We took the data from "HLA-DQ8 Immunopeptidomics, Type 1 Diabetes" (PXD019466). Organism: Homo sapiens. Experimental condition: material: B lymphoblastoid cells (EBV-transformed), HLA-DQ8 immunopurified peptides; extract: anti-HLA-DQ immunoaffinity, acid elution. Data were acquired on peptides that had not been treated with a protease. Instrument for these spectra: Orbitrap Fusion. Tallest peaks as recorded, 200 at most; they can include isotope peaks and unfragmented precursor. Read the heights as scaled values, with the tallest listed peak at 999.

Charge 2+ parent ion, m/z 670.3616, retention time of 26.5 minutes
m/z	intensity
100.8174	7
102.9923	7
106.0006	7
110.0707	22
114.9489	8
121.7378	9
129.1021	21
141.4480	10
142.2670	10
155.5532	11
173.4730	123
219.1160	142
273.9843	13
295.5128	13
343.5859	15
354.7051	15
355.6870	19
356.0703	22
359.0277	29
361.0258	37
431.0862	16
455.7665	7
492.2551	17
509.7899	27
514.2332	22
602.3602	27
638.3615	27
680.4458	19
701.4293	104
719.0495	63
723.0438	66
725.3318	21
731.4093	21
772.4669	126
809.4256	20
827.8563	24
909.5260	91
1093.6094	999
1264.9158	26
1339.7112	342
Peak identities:
- y6, 602.3602
- y7, 701.4293
- y8, 772.4669
- y9, 909.5260
- y11, 1093.6094
- a2, 219.1160
- parent-CH4SO++, 638.3615
- parent, 1339.7112
- PSHAV internal, 492.2551
- imm. H, 110.0707
Candidate: M[Oxidation]VPSHAVVARTVG - 0.90
PTMs: oxidation on M1
Monoisotopic mass: 1338.7078 Da
Share of listed intensity explained: 73%
Bonds covered: 5 of 12
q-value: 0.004
Protein's organism: Bos taurus
Measured neutral mass: 1338.709 Da
Order not fixed by the main ion series: M1-V2, P3-S4, V8-G13